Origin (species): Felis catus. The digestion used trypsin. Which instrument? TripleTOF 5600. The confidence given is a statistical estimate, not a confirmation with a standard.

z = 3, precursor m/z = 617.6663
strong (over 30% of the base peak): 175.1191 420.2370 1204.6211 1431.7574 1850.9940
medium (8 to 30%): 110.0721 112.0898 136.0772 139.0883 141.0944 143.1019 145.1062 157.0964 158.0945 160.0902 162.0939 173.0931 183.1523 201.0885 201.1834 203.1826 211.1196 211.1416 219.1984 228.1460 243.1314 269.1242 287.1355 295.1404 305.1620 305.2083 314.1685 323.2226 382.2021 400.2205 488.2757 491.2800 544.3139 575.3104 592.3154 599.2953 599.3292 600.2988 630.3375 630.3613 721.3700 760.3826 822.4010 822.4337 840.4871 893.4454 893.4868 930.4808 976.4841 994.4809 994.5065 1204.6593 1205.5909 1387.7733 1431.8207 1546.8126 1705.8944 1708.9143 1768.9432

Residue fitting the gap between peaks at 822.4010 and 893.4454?
For a gap of 71.0444, the match is alanine (A), with residue mass 71.0371.

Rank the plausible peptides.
{"(itraq8)-DARPLTATEQAAFR": 0.99}

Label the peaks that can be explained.
175.1191 (y1), 592.3154 (y5), 721.3700 (y6), 822.4010 (y7), 893.4454 (y8), 994.5065 (y9), 1204.6211 (y11), 1431.7574 (y13), 420.2370 (b1), 491.2800 (b2), 630.3375 (b9^2), 1387.7733 (b10), 158.0945 (y1-NH3), 305.1620 (y2-NH3), 976.4841 (y9-H2O), 630.3613 (b3-NH3), 840.4871 (b5-NH3), 1850.9940 (p), 173.0931 (internal TA), 211.1416 (internal PL), 228.1460 (internal AR)

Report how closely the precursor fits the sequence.
The computed m/z is 617.6724; the error is therefore -9.8 ppm.

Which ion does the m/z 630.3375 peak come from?
mz=630.3375; ion=b9^2; description=the first 9 residues (DARPLTATE), charge 2+